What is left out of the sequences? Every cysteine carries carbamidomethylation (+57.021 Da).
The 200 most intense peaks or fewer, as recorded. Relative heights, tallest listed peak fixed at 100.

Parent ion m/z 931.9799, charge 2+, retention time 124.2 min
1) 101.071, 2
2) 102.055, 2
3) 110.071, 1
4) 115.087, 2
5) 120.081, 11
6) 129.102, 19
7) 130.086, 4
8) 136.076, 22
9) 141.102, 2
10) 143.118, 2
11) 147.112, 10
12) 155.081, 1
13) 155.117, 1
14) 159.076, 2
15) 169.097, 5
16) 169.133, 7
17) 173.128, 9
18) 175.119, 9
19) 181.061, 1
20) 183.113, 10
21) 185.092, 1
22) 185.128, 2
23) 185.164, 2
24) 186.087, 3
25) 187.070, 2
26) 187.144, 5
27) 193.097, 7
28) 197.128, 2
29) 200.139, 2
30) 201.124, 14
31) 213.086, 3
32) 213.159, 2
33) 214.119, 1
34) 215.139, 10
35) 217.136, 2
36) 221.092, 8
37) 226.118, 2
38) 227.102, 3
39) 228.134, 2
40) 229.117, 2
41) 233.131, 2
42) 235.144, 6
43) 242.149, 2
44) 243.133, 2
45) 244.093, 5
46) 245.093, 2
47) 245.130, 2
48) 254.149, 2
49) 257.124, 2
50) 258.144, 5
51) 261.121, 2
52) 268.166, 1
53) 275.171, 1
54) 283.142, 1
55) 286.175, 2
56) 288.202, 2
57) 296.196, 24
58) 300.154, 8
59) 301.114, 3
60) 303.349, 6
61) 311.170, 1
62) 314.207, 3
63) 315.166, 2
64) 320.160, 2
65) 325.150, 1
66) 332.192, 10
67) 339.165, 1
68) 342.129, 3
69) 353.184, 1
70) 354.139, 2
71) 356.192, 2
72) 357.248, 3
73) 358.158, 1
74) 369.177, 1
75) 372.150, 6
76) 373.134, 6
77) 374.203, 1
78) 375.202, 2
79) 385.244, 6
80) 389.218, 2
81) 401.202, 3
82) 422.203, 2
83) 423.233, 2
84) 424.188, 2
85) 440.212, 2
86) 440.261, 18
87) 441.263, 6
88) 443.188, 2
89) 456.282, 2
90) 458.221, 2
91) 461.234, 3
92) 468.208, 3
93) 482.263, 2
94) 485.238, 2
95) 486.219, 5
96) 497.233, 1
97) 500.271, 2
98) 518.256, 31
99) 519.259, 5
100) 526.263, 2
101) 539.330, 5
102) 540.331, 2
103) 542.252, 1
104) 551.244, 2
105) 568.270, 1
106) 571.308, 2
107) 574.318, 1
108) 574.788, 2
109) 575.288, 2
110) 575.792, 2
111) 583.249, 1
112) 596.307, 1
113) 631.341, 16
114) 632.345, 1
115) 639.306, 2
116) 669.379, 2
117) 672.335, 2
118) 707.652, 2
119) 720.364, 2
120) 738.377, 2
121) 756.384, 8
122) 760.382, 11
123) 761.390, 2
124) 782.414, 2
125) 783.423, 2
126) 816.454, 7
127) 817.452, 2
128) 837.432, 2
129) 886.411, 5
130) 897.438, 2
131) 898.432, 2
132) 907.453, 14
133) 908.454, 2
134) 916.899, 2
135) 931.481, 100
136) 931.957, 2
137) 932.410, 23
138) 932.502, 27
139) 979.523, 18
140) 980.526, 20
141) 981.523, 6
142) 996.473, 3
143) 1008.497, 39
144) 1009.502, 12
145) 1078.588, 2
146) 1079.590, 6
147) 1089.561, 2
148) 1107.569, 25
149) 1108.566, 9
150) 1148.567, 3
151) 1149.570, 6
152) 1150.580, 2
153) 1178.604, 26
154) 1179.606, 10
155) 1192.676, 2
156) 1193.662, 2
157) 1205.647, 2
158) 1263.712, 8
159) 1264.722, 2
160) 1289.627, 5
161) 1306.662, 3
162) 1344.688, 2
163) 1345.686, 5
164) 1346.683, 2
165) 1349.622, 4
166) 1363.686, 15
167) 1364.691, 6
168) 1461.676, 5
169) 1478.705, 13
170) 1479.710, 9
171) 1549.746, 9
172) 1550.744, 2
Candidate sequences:
1. VTLADGQAVTFEIGEGQK (very strong)
Elemental formula: C81H131N21O29
Precursor error: +1.7 ppm
Explained intensity: 50%
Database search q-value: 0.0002
Observed mass: 1861.945 Da
Order not shown by the fragments: V1-T2
Ion assignments: 1008.497 is y9 | 518.256 is y5 | 1178.604 is y11 | 1107.569 is y10 | 296.196 is b3-H2O | 129.102 is y1-H2O | 631.341 is y6 | 1363.686 is y13 | 907.453 is y8 | 201.124 is b2 | 1478.705 is y14 | 1009.502 is y9 isotope | 120.081 is F immonium | 760.382 is y7 | 215.139 is internal-TL | 332.192 is y3 | 147.112 is y1 | 1179.606 is y11 isotope | 183.113 is b2-H2O | 1479.710 is y14 isotope | 1108.566 is y10 isotope | 173.128 is a2 | 1549.746 is y15 | 756.384 is b8 | 300.154 is internal-LAD | 1364.691 is y13 isotope | 372.150 is internal-ADGQ | 385.244 is b4 | 1289.627 is y12-NH3 | 1345.686 is b13 | 244.093 is internal-ADG | 258.144 is y2-NH3 | 519.259 is y5 isotope | 1461.676 is y14-NH3 | 187.144 is internal-TL-CO | 130.086 is y1-NH3 | 401.202 is internal-TLAD | 314.207 is b3 | 301.114 is internal-DGQ | 357.248 is a4 | 1306.662 is y12 | 186.087 is internal-GQ | 461.234 is y4 | 908.454 is y8 isotope | 286.175 is internal-TLA | 185.128 is internal-LA | 500.271 is b5 | 257.124 is internal-GQA | 738.377 is b8-H2O | 1346.683 is b13 isotope | 187.070 is internal-AD | 482.263 is b5-H2O | 102.055 is E immonium | 243.133 is internal-EI | 1089.561 is y10-H2O | 1550.744 is y15 isotope | 197.128 is internal-TL-H2O | 356.192 is internal-GQAV | 315.166 is y3-NH3 | 761.390 is y7 isotope | 245.093 is internal-ADG isotope | 159.076 is internal-AD-CO | 101.071 is Q immonium | 632.345 is y6 isotope | 275.171 is y2 | 268.166 is internal-TLA-H2O

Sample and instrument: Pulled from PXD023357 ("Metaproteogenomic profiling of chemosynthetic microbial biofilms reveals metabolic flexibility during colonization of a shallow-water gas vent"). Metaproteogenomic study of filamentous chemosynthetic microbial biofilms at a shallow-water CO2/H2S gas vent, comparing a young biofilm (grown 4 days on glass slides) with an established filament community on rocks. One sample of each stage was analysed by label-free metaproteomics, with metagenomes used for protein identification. Recorded for this sample: organism: microbial mat metagenome (Epsilon- and Gammaproteobacteria); material: filamentous microbial biofilm; setting: shallow-water marine gas vent, about 3 m depth; extract: total protein, Laemmli buffer and urea, in-gel trypsin digest; method: label-free nanoLC-MS/MS, C18, Q Exactive HF, data-dependent acquisition. Digestion enzyme: trypsin.